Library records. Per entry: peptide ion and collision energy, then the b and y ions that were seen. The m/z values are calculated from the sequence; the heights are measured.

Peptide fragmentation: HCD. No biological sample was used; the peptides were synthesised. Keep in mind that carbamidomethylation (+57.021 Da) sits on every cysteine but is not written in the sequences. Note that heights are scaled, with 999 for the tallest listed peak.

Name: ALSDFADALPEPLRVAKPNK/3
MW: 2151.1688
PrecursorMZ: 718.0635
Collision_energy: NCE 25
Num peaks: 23
147.1128 25 y1
185.1284 487 b2
261.1557 17 y2
272.1605 139 b3
358.2085 143 y3
387.1874 134 b4
486.3035 15 y4
511.8271 41 y9++
534.2559 130 b5
576.3484 13 y10++
605.2930 107 b6
624.8748 813 y11++
681.4168 287 y12++
716.9354 372 y13++
720.3199 96 b7
774.4489 759 y14++
791.3570 47 b8
809.9674 849 y15++
883.5016 345 y16++
904.4411 61 b9
941.0151 274 y17++
984.5311 999 y18++
1248.7423 35 y11

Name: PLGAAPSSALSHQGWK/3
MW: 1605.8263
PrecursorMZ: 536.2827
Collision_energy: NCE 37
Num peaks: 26
147.1128 836 y1
211.1441 504 b2
268.1656 471 b3
328.1692 148 y5++
333.1921 125 y2
339.2027 452 b4
371.6852 109 y6++
390.2136 306 y3
410.2398 677 b5
428.2272 68 y7++
463.7458 42 y8++
507.2618 167 y9++
518.2722 449 y4
550.7778 158 y10++
594.3246 205 b7
599.3042 999 y11++
634.8228 178 y12++
655.3311 429 y5
681.3566 333 b8
742.3631 907 y6
752.3937 135 b9
855.4471 505 y7
926.4843 287 y8
1013.5163 367 y9
1100.5483 451 y10
1197.6011 499 y11

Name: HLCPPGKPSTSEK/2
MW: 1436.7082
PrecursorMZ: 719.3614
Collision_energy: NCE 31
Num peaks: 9
251.1503 739 b2
411.1809 391 b3
514.2745 158 y10++
594.2899 198 y11++
648.3199 303 y6
930.4891 217 y9
1027.5419 999 y10
1187.5725 645 y11
1300.6566 122 y12

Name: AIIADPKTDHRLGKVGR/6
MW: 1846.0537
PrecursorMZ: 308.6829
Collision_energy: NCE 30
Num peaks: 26
166.1080 21 y3++
175.1190 113 y1
185.1284 115 b2
230.1555 11 y4++
232.1404 341 y2
258.6663 9 y5++
262.5083 8 y7+++
298.2125 24 b3
308.1946 999 y8+++
315.2083 10 y6++
331.2088 313 y3
346.5370 10 y9+++
355.2158 12 b7++
380.2195 40 y10+++
393.2589 149 y7++
422.9178 22 y11+++
455.2687 34 y12+++
459.3038 28 y4
461.7883 287 y8++
516.3253 50 y5
519.3018 30 y9++
558.3213 3 b16+++
569.8256 94 y10++
629.4093 38 y6
633.8731 32 y11++
682.3995 8 y12++

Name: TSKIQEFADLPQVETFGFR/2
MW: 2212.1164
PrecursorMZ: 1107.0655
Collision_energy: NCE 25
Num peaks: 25
175.1190 52 y1
317.1819 142 b3
379.2088 89 y3
430.2660 269 b4
526.2772 63 y4
558.3246 134 b5
627.3250 138 y5
687.3672 196 b6
756.3675 147 y6
834.4356 149 b7
855.4359 84 y7
905.4727 147 b8
983.4945 33 y8
1013.0256 76 y17++
1020.4996 329 b9
1056.5416 29 y18++
1080.5472 999 y9
1133.5837 433 b10
1193.6313 380 y10
1308.6583 206 y11
1379.6954 241 y12
1526.7638 210 y13
1655.8064 122 y14
1783.8650 101 y15
1896.9491 37 y16

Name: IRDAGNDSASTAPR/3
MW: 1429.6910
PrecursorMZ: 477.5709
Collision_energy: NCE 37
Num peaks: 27
136.5895 6 y2++
172.1080 4 y3++
175.1190 132 y1
193.1133 5 b3++
222.6319 8 y4++
228.6319 6 b4++
257.1426 55 b5++
266.1479 7 y5++
270.1924 53 b2
272.1717 253 y2
314.1641 42 b6++
343.2088 279 y3
371.6776 86 b7++
385.2194 88 b3
415.1936 30 b8++
444.2565 412 y4
456.2565 110 b4
513.2780 294 b5
531.2885 999 y5
602.3256 406 y6
627.3209 338 b6
689.3577 96 y7
742.3478 482 b7
804.3846 18 y8
829.3799 111 b8
900.4170 37 b9
987.4490 7 b10

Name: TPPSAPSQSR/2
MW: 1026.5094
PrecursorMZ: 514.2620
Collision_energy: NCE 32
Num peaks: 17
175.1190 9 y1
199.1077 186 b2
262.1510 4 y2
287.6508 19 y5++
296.1605 21 b3
323.1694 11 y6++
383.1925 11 b4
390.2096 2 y3
415.2118 216 y8++
454.2296 18 b5
463.7382 611 y9++
477.2416 9 y4
574.2944 217 y5
645.3315 78 y6
732.3635 171 y7
829.4163 999 y8
926.4690 9 y9

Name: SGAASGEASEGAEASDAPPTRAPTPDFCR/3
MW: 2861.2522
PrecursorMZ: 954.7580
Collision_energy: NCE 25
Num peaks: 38
145.0608 107 b2
175.1190 39 y1
216.0979 542 b3
287.1350 227 b4
374.1670 150 b5
431.1885 39 b6
482.2180 250 y3
482.2213 250 y8++
560.2311 165 b7
631.2682 159 b8
659.3221 46 y11++
694.2977 33 y5
707.8484 527 y12++
718.3002 43 b9
743.3670 872 y13++
800.8805 62 y14++
844.3965 199 y15++
847.3428 73 b10
879.9150 274 y16++
892.3982 61 y7
944.4363 293 y17++
963.4353 34 y8
975.4014 39 b12
979.9549 122 y18++
985.9379 21 b22++
1008.4656 887 y19++
1072.9869 379 y20++
1104.4440 24 b13
1116.5029 992 y21++
1152.0215 999 y22++
1216.5427 238 y23++
1245.0535 812 y24++
1262.5132 19 b15
1288.5696 725 y25++
1324.0881 91 y26++
1377.5400 21 b16
1448.5771 27 b17
1485.7267 61 y13

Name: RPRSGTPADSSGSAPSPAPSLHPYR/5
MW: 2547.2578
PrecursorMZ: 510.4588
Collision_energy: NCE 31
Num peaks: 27
175.1190 38 y1
286.6506 22 y4++
328.1854 26 b6++
346.5224 100 y9+++
407.8840 335 y11+++
412.2303 73 b8++
419.5374 18 b13+++
435.2350 999 y3
469.7438 462 b9++
470.7536 205 y8++
504.5781 22 b16+++
513.2598 186 b10++
519.2800 714 y9++
556.7758 105 b11++
562.7960 230 y10++
572.2939 154 y4
585.2865 381 b12++
611.3224 365 y11++
628.8026 655 b13++
646.8409 36 y12++
664.3211 592 b14++
685.3780 42 y5
772.4100 54 y6
869.4628 402 y7
940.4999 90 y8
1037.5527 94 y9
1124.5847 22 y10

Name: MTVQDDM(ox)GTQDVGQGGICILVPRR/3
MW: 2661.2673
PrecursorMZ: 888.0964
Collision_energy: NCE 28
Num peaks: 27
175.1190 70 y1
214.6400 99 y3++
233.0954 466 b2
264.1743 125 y4++
320.7163 124 y5++
332.1638 92 b3
377.2583 53 y6++
428.2728 151 y3
457.2737 143 y7++
460.2224 96 b4
542.3264 36 y9++
570.8372 138 y10++
575.2494 61 b5
634.8665 58 y11++
663.3771 319 y12++
690.2763 41 b6
712.9114 315 y13++
770.4249 169 y14++
834.4541 164 y15++
884.9780 147 y16++
913.4887 517 y17++
987.0064 345 y18++
1044.5199 352 y19++
1102.0333 999 y20++
1166.0626 721 y21++
1215.5968 329 y22++
1266.1207 97 y23++